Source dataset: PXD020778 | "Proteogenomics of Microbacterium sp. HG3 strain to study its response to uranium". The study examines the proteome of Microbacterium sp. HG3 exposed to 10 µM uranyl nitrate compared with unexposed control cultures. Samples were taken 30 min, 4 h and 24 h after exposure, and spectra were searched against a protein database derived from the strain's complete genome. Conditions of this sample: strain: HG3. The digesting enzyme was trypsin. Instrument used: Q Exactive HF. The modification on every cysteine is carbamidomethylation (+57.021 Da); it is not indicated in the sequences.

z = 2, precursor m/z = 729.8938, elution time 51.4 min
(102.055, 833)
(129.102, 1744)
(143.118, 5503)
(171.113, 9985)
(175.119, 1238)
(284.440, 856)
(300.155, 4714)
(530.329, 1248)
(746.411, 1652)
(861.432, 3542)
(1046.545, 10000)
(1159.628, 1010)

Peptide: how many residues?
The peptide has 13 residues.

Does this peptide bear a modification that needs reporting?
No reportable modification.

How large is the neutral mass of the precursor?
1457.773 Da, where the mass equals 2 times (m/z − 1.00728).

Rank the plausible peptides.
GLEIGKDTDELIR
Est. probability: 0.99

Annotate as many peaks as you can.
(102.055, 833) E immonium
(129.102, 1744) unassigned
(143.118, 5503) a2
(171.113, 9985) b2
(175.119, 1238) y1
(284.440, 856) unassigned
(300.155, 4714) b3
(530.329, 1248) y4
(746.411, 1652) y6
(861.432, 3542) y7
(1046.545, 10000) y9
(1159.628, 1010) y10

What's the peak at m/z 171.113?
The peak at m/z 171.113 is the ion b2, which here means the first 2 residues (GL), charge 1+.

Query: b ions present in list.
b2 and b3.

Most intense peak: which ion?
m/z 1046.545 is assigned as y9, that is, the last 9 residues (GKDTDELIR), charge 1+.